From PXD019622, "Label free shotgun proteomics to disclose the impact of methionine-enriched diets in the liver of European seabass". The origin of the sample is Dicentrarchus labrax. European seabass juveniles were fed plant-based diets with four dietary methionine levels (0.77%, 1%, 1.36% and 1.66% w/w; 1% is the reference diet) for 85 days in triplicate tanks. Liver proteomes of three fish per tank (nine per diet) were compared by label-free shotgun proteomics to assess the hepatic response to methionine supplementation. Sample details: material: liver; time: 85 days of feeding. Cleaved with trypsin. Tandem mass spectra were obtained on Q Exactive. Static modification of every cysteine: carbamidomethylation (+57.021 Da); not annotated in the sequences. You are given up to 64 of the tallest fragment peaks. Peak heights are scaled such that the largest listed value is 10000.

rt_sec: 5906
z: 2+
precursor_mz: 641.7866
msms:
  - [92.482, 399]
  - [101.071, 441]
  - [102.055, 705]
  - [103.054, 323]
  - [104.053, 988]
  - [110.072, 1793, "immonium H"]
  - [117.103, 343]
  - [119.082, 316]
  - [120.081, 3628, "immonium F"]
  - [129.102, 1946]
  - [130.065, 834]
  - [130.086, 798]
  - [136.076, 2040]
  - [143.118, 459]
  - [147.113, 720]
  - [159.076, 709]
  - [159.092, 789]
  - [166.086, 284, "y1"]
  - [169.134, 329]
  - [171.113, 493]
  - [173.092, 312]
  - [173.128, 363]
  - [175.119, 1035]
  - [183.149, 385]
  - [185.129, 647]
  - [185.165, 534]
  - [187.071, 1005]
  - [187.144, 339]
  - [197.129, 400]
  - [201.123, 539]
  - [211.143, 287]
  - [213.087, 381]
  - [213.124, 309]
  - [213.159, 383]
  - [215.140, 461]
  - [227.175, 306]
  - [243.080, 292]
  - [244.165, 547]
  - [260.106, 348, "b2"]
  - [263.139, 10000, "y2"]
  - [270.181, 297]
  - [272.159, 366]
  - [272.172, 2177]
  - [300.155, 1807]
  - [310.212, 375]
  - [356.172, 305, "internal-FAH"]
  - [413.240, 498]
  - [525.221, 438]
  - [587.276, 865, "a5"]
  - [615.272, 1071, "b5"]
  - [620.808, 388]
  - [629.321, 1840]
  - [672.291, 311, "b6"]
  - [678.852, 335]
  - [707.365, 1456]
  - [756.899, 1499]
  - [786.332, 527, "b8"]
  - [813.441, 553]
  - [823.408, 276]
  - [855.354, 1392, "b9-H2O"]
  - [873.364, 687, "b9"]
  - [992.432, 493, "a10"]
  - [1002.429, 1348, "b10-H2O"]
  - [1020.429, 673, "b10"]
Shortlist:
  VCFAHGGGSFPF (confident, 99%)
Modified residues: only the fixed ones; Elemental formula: C60H79N15O15S; Error: -1.1 ppm; Matched intensity: 41%; Bonds covered: 7 of 11; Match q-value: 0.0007; From protein: 2-amino-3-carboxymuconate-6-semialdehyde decarboxylase (acmsd, A0A8C4F9M6); Neutral mass: 1281.559 Da; Stretches of unproven order: V1-C2, F3-H5